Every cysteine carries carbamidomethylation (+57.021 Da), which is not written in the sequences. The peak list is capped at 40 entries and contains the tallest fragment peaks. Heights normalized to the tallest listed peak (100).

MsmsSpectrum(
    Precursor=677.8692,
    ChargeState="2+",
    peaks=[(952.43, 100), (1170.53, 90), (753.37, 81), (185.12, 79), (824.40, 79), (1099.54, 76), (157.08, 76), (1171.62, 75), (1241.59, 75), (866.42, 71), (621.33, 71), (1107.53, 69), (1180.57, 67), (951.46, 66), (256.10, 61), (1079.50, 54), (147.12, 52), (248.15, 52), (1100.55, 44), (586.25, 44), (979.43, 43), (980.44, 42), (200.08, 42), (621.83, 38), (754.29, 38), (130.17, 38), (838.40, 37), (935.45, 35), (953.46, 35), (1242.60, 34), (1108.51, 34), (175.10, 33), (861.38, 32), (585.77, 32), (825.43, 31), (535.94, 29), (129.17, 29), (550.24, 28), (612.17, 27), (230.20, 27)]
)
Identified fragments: 147.12 y1 +K; 248.15 y2 +T; 753.37 y6; 824.40 y7 +A; 952.43 y8 +Q; 1099.54 y9 +F; 550.24 y9(2+); 1170.53 y10 +A; 586.25 y10(2+); 1241.59 y11 +A; 621.33 y11(2+); 185.12 b2 +IA; 256.10 b3 +A; 866.42 b8; 979.43 b9 +L; 1107.53 b10 +Q; 129.17 y1-H2O; 230.20 y2-H2O; 612.17 y11-H2O(2+); 157.08 a2; 754.29 y6 iso1; 825.43 y7 iso1; 953.46 y8 iso1; 1100.55 y9 iso1; 1108.51 b10 iso1; 1171.62 y10 iso1; 1242.60 y11 iso1
Matches: {"IAAFQAEILQTK, carrying a sodium ion in place of a proton (+21.982 Da) at an undetermined site": "probable"}
Species: Trichodesmium erythraeum

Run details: Organism(s): Trichodesmium erythraeum IMS101. Recorded for this sample: strain: IMS101. Digested with trypsin. Acquisition was done on Orbitrap Fusion. The fragment scans are low resolution (about ±0.5 m/z).